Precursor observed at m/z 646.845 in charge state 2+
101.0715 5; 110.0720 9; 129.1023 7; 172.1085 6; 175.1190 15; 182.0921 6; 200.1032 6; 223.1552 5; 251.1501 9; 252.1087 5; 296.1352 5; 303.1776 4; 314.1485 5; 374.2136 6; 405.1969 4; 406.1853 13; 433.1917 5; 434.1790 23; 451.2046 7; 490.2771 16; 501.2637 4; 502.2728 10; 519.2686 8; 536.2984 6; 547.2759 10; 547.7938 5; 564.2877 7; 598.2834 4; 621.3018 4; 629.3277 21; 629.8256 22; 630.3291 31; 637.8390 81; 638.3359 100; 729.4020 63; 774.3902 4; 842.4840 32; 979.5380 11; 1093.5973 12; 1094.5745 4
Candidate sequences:
1. QANHIVQQAQR (prob. 99%)
Formula: C53H89N21O17; Calculated mass: 1291.6745 Da; Explained intensity: 81%; Bonds covered: 9 of 10; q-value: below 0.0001; From protein: Pleckstrin homology-like domain family B member 2 (PHLDB2, Q86SQ0); Location: 771-781; Protein's organism: Homo sapiens; Order taken from the database: Q1-A2
Ions assigned: 101.0715 a1; 110.0720 H immonium; 172.1085 a2; 175.1190 y1; 182.0921 b2-H2O; 200.1032 b2; 223.1552 int HI-CO; 251.1501 int HI; 252.1087 int NH; 296.1352 b3-H2O; 303.1776 y2; 314.1485 b3; 374.2136 y3; 433.1917 b4-H2O; 434.1790 b4-NH3; 451.2046 b4; 490.2771 y8++; 502.2728 y4; 564.2877 b5; 630.3291 y5; 637.8390 prec-H2O++; 638.3359 prec-NH3++; 729.4020 y6; 774.3902 b7-NH3; 842.4840 y7; 979.5380 y8; 1093.5973 y9

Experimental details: Species in the dataset: Homo sapiens and Mus musculus. The sample was digested using trypsin. The instrument in this experiment was Q Exactive.